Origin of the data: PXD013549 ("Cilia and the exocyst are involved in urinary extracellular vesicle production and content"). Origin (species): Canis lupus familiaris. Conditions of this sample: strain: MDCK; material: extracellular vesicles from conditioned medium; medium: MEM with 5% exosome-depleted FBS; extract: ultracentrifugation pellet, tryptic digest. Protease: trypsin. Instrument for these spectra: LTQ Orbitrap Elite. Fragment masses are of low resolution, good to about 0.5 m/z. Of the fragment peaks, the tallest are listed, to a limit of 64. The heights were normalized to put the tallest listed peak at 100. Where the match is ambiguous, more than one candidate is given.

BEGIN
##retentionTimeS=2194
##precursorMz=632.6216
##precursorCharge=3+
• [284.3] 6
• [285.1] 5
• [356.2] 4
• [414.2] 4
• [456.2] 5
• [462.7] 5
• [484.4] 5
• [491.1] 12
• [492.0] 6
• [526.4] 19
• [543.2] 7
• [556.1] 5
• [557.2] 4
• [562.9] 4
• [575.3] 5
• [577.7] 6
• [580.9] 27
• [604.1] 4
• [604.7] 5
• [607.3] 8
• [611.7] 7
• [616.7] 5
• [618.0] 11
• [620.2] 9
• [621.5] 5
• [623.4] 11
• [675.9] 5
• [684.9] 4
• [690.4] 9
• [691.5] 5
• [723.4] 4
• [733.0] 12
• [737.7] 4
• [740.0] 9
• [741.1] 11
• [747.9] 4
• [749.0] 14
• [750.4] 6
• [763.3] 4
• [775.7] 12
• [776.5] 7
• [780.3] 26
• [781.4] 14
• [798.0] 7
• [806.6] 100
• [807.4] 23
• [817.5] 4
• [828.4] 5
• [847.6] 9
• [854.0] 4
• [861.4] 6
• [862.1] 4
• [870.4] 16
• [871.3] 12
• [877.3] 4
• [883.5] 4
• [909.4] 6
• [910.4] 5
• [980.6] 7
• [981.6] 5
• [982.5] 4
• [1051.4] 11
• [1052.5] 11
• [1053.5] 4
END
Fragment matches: 806.6 = y(13)(2+); 580.9 = y(14)(3+); 526.4 = b(9)-18(2+); 870.4 = y(14)(2+); 749.0 = y(12)(2+); 491.1 = y(8)(2+); 1051.4 = b(9)-18; 690.4 = y(5); 620.2 = y(10)(2+); 740.0 = y(12)-18(2+); 543.2 = y(4); 691.5 = y(5) M+1; 462.7 = y(7)(2+); 684.9 = y(11)(2+)
Interpretation: (+57.02)-VKDQEEEGPHFC(+57.02)AHR, 0.80
Observed mass: 1894.843 Da